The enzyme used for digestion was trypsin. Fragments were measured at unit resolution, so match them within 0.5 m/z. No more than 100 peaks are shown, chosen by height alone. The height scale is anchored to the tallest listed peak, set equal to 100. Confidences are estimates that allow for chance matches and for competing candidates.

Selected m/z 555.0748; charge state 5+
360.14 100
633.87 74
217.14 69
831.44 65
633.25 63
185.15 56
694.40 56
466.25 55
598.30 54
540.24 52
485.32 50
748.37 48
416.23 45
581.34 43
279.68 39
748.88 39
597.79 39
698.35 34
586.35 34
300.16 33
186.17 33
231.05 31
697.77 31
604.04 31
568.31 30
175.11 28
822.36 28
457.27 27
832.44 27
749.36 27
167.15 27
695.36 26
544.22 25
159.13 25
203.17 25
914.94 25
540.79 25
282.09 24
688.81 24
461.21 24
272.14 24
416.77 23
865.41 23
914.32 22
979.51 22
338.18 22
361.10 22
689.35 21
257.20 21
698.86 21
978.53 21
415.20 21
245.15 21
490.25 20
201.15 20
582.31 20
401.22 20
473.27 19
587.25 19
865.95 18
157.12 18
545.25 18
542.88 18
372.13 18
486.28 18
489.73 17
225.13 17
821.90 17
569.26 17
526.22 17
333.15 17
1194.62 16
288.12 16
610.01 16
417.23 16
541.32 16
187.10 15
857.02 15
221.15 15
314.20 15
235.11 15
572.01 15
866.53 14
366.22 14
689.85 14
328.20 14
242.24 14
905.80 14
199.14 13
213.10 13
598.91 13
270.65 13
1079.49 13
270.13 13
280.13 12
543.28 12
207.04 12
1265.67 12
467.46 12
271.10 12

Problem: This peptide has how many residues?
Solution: 23 residues long.

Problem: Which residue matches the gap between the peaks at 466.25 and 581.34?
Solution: The observed gap, 115.09, agrees with the residue mass of aspartate (D), 115.03.

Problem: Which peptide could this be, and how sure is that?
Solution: GKWLTPFDPSFTEADTFHLDKYR
Est. probability: 0.99

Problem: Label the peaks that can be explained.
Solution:
* 175.11 = y1+ +R
* 338.18 = y2+ +Y
* 466.25 = y3+ +K
* 581.34 = y4+ +D
* 694.40 = y5+ +L
* 831.44 = y6+ +H
* 978.53 = y7+ +F
* 489.73 = y7++
* 1079.49 = y8+ +T
* 1194.62 = y9+ +D
* 597.79 = y9++
* 1265.67 = y10+ +A
* 697.77 = y11++ +E
* 748.37 = y12++ +T
* 821.90 = y13++ +F
* 865.41 = y14++ +S
* 372.13 = b3+ +GKW
* 485.32 = b4+ +L
* 586.35 = b5+ +T
* 473.27 = b8++ +PFD
* 157.12 = y1-H2O+
* 568.31 = b5-H2O+
* 457.27 = a4+
* 159.13 = imm(W)
* 486.28 = b4+ M+1
* 582.31 = y4+ M+1
* 695.36 = y5+ M+1
* 832.44 = y6+ M+1

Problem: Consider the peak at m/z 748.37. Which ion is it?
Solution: Assignment for m/z 748.37: y12++, i.e. the last 12 residues (TEADTFHLDKYR), charge 2+.